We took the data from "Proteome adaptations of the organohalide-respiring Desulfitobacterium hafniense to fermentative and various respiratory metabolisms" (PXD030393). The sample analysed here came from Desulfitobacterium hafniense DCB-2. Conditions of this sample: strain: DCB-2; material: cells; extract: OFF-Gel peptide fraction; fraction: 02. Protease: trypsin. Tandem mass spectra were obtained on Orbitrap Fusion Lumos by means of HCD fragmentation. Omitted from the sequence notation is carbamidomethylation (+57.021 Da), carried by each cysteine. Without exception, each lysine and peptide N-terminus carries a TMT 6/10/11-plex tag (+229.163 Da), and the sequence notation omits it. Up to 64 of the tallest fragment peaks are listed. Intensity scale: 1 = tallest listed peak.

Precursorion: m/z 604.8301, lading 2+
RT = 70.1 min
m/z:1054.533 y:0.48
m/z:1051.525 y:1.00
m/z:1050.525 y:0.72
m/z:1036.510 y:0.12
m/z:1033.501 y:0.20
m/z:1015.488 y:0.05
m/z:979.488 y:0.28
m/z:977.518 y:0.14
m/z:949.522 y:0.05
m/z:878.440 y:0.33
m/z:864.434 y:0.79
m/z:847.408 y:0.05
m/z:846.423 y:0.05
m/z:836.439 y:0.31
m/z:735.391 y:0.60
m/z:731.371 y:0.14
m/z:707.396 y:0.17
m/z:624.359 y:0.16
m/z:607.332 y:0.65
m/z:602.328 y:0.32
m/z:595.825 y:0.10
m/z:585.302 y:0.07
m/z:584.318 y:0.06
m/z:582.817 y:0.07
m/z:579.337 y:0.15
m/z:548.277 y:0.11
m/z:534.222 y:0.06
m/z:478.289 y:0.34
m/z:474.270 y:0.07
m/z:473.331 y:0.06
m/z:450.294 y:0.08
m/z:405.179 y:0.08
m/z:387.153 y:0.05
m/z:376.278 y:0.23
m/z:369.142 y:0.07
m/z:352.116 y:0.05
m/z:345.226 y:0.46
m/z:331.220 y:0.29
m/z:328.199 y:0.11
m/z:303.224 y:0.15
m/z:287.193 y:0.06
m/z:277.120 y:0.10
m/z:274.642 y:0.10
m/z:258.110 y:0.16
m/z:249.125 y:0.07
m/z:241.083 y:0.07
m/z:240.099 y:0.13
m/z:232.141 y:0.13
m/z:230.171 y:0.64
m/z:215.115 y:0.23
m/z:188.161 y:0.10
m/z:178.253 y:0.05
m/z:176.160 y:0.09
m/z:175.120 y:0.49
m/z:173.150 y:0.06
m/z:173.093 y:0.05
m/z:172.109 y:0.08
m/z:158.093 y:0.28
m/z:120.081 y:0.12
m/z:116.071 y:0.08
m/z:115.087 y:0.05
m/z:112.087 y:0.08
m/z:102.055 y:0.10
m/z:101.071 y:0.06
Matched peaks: y(1) (175.12) | y(2) (232.14) | y(3) (345.23) | y(4) (474.27) | y(5) (602.33) | y(6) (731.37) | y(7) (878.44) | b(1) (331.22) | b(2) (478.29) | b(3) (607.33) | b(4) (735.39) | b(5) (864.43) | b(6) (977.52) | y(1)-NH3 (158.09) | y(2)-NH3 (215.12) | y(3)-NH3 (328.20) | y(5)-H2O (584.32) | y(5)-NH3 (585.30) | b(5)-H2O (846.42) | b(5)-NH3 (847.41) | a(1) (303.22) | a(2) (450.29) | a(3) (579.34) | a(4) (707.40) | a(5) (836.44) | a(6) (949.52) | precursor-H2O++ (595.83) | int. EQ-H2O (240.10) | int. FE-CO (249.13) | int. EQ (258.11) | int. FE (277.12) | int. EQE-H2O (369.14) | int. EQE (387.15) | int. FEQ (405.18) | int. FEQE (534.22) | imm(Q) (101.07) | imm(E) (102.06) | imm(R-NH3) (112.09) | imm(F) (120.08) | cleaved tag (230.17)
Rank 1: TFEQELGR
Posterior probability: 99%
Elemental formula: C50[13C]4H86N13[15N]O17 | Monoisotopic mass: 1207.6400 Da | Explained intensity: 66% | Residues whose order the peaks leave open: none